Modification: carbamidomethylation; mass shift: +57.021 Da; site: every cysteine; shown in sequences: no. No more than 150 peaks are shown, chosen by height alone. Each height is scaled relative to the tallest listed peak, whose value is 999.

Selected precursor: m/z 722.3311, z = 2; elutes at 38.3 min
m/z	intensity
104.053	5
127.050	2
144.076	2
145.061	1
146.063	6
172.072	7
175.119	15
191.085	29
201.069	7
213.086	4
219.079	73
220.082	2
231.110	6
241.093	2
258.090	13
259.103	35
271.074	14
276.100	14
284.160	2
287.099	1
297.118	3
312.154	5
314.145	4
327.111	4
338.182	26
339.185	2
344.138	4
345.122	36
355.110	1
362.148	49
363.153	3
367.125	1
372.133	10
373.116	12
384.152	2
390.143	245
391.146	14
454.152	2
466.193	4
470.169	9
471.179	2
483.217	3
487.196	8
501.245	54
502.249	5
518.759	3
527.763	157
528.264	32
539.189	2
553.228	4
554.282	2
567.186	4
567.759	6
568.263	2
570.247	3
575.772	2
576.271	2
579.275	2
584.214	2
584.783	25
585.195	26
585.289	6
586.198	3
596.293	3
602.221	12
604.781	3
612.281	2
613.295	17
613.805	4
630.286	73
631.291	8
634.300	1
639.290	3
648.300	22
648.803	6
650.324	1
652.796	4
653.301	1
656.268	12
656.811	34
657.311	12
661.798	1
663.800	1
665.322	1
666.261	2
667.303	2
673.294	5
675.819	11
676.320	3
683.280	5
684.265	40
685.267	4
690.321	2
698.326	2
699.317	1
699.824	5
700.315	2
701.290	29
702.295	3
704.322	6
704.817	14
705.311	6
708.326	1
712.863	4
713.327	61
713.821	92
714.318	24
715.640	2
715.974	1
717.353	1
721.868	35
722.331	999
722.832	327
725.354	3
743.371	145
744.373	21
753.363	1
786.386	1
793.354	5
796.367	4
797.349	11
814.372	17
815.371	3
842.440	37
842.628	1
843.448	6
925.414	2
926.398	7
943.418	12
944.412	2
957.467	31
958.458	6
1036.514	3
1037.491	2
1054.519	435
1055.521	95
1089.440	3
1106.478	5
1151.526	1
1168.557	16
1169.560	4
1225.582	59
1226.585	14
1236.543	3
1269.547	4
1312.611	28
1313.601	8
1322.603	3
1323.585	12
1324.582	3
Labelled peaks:
- y1 +R, 175.12
- y2 +Y, 338.18
- y3 +Y, 501.25
- y4 +E, 630.29
- y5 +L, 743.37
- y6 +V, 842.44
- y7 +D, 957.47
- y8 +P, 1054.52
- y8(2+), 527.76
- y9 +N, 1168.56
- y9(2+), 584.78
- y10 +G, 1225.58
- y10(2+), 613.30
- y11 +S, 1312.61
- y11(2+), 656.81
- b2 +MS, 219.08
- b3 +G, 276.10
- b4 +N, 390.14
- b5 +P, 487.20
- b6 +D, 602.22
- b7 +V, 701.29
- b8 +L, 814.37
- b9 +E, 943.42
- b10 +Y, 1106.48
- b11 +Y, 1269.55
- y4-H2O, 612.28
- y5-H2O, 725.35
- y8-H2O, 1036.51
- y8-NH3, 1037.49
- y8-H2O(2+), 518.76
- y9-NH3, 1151.53
- y9-NH3(2+), 576.27
- y10-NH3(2+), 604.78
- y11-NH3(2+), 648.30
- b2-H2O, 201.07
- b3-H2O, 258.09
- b4-H2O, 372.13
- b4-NH3, 373.12
- b5-NH3, 470.17
- b6-H2O, 584.21
- b6-NH3, 585.20
- b7-H2O, 683.28
- b7-NH3, 684.27
- b8-H2O, 796.37
- b8-NH3, 797.35
- b9-H2O, 925.41
- b9-NH3, 926.40
- a2, 191.09
- a4, 362.15
- a7, 673.29
- prec-H2O(2+), 713.33
- prec-NH3(2+), 713.82
- prec(2+), 722.33
- internal SG-H2O, 127.05
- internal GN-CO, 144.08
- internal SG, 145.06
- internal GN, 172.07
- internal PD, 213.09
- internal SGN-H2O, 241.09
- internal SGN, 259.10
- internal PDV, 312.15
- internal GNPD, 384.15
- internal PDVLE, 554.28
- immonium M, 104.05
- b2 13C, 220.08
- y2 13C, 339.19
- a4 13C, 363.15
- b4 13C, 391.15
- y3 13C, 502.25
- y8(2+) 13C, 528.26
- y9(2+) 13C, 585.29
- b6-NH3 13C, 586.20
- y4 13C, 631.29
- y11-NH3(2+) 13C, 648.80
- y11(2+) 13C, 657.31
- b7-NH3 13C, 685.27
- b7 13C, 702.30
- prec-NH3(2+) 13C, 714.32
- prec(2+) 13C, 722.83
- y5 13C, 744.37
- b8 13C, 815.37
- y6 13C, 843.45
- y8 13C, 1055.52
- y9 13C, 1169.56
- y10 13C, 1226.59
Proposed peptides: {"MSGNPDVLEYYR": "firm"}
Modifications: none
Precursor error: -1.6 ppm
Intensity explained: 92%
Backbone bonds with an ion: 11 of 11
Neutral mass: 1442.648 Da

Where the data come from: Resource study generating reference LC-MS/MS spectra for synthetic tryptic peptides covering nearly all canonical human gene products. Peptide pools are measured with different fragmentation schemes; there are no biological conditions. Fragmented using HCD. The peptides are synthetic standards.